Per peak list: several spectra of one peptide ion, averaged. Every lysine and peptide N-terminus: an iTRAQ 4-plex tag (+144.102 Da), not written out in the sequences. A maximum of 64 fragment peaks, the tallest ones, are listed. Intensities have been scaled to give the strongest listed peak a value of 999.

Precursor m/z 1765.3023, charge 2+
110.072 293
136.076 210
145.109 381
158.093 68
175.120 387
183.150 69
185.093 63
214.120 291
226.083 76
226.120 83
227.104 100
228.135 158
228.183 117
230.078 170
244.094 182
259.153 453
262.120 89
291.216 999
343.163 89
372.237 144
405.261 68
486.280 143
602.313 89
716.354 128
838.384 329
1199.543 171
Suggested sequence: NINDNININNDNFEINEADVFDNSSNNFR 0.60
What each peak is: whole tag 145.109, y1-NH3 158.093, y1 175.120, b1 259.153, internal-IND 343.163, b2 372.237, b3 486.280, y7 838.384, y10 1199.543

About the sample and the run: The sample is from Plasmodium falciparum. MS2 fragmentation method: HCD.